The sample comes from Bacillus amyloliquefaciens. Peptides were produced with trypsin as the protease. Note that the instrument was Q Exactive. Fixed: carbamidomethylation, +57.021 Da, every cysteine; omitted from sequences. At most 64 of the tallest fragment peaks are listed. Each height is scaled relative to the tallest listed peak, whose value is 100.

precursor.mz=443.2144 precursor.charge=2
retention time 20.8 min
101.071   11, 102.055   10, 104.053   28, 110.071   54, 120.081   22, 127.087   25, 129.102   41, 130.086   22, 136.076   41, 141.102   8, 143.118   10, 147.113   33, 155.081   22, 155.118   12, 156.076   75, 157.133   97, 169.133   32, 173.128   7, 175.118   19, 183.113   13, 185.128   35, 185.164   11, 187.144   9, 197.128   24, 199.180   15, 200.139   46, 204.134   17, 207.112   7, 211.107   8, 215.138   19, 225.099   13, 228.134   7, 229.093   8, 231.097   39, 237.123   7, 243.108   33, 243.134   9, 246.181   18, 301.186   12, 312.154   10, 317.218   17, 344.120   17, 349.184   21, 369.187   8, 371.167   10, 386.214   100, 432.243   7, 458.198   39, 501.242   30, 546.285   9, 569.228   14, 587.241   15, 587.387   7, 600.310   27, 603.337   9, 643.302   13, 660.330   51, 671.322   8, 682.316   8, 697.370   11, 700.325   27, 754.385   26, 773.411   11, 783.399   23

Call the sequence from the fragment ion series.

The precursor m/z of 443.2144 at charge 2+ translates to a neutral mass of 884.414 Da.

Reading the y ions from the C-terminus, with water plus a proton (19.018) as the start:
y1 175.118: +156.100 = R
y3 386.214: +211.096 = a gap consistent with N + P
y4 501.242: +115.028 = D
y5 600.310: +99.068 = V
y6 697.370: +97.060 = P
y7 754.385: +57.015 = G
Spacing between the final y ion and MH+: 131.04 = M

Partial sequence: MGPVD<211.096>R.

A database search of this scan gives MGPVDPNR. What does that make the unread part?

The gap of 211.096 is PN, calculated 211.096.
Peptide mass: 884.417 Da (calculated).

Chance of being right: 99%
Marked peaks: 175.118 y1; 386.214 y3; 501.242 y4; 600.310 y5; 697.370 y6; 349.184 y6(2+); 754.385 y7; 369.187 y3-NH3; 104.053 M immonium